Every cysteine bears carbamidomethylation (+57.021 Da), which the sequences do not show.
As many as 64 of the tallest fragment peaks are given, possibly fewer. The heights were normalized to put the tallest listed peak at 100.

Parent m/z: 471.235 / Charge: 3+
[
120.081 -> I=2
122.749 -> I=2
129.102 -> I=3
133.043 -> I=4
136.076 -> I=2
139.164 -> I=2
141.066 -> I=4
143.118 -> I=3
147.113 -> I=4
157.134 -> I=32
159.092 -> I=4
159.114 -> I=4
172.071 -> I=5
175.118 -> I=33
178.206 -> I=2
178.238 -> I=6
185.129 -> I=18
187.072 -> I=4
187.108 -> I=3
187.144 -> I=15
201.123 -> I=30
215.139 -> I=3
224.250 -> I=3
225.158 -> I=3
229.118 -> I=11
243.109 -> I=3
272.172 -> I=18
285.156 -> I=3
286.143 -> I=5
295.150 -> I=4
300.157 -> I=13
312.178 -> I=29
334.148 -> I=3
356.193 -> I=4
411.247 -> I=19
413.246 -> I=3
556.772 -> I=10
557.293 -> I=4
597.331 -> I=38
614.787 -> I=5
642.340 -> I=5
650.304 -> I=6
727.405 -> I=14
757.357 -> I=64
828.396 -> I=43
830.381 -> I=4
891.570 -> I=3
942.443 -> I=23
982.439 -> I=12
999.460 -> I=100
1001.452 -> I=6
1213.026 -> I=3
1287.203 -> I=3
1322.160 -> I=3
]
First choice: IADLGNACWVHR (confident, 99%)
Mods: only the fixed ones; Formula: C61H94N20O17S; Explained intensity: 79%; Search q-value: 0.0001; Residues the ladder does not order: I1-A2
Labelled peaks: 999.460 [y8], 757.357 [y5], 828.396 [y6], 597.331 [y4], 175.118 [y1], 157.134 [a2], 201.123 [int. DL-CO], 312.178 [y2], 942.443 [y7], 411.247 [y3], 185.129 [b2], 300.157 [b3], 982.439 [y8-NH3], 229.118 [int. DL], 556.772 [y9++], 1001.452 [b9], 172.071 [int. GN], 286.143 [int. DLG], 356.193 [int. LGNA], 187.072 [int. AD], 295.150 [y2-NH3], 133.043 [immonium C(cam)], 159.092 [immonium W], 243.109 [int. GNA], 285.156 [int. LGN]

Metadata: The study's record names Spodoptera frugiperda and Trichoplusia ni. Conditions of this sample: strain: High Five; material: cells; extract: tryptic peptides, high pH reversed-phase prefractionated; method: MaxQuant Andromeda peak list, HCD FTMS. The proteins had been digested by trypsin. Where isotope peaks gave a fragment's charge, it was converted to its singly charged m/z.